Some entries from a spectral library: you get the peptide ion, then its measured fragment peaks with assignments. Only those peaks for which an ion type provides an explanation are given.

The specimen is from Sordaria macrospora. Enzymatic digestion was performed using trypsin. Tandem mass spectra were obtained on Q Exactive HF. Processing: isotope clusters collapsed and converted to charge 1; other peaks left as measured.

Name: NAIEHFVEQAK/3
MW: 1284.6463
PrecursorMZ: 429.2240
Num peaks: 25
102.056 109 immonium E
110.072 505 immonium H
120.081 465 immonium F
129.103 459 y1-H2O
130.086 265 y1-NH3
147.113 473 y1
158.093 686 a2
169.061 159 b2-NH3
186.089 200 b2
201.124 113 y2-NH3
218.150 276 y2
328.196 155 y3-H2O
329.182 177 y3-NH3
346.207 155 y3
380.193 103 int. IEH
396.168 176 int. EHF-H2O
414.177 130 int. EHF
457.240 282 y4-H2O
475.251 682 y4
574.320 545 y5
721.388 755 y6
858.450 999 y7
969.479 928 y8-H2O
987.491 264 y8
1100.577 186 y9
Est. probability: 99%

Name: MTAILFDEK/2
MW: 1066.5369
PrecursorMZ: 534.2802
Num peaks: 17
120.081 174 immonium F
129.103 452 y1-H2O
130.086 158 y1-NH3
147.113 320 y1
205.101 659 a2
215.086 368 b2-H2O
233.096 295 b2
258.146 206 y2-H2O
276.156 339 y2
286.122 420 b3-H2O
304.131 193 b3
391.183 280 y3
538.251 416 y4
651.339 808 y5
764.420 415 y6
835.458 999 y7
936.504 471 y8
Est. probability: 90%

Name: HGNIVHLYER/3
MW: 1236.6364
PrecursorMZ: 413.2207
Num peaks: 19
86.097 158 immonium L/I
110.072 999 immonium H
136.076 24 immonium Y
175.119 211 y1
195.088 90 b2
285.156 57 int. GNI
291.120 43 b3-H2O
304.161 44 y2
309.130 153 b3
394.220 89 a4
422.213 263 b4
467.226 246 y3
493.287 68 a5
521.284 296 b5
580.310 381 y4
658.343 162 b6
717.371 506 y5
816.434 40 y6
1100.589 38 y9
Est. probability: 99%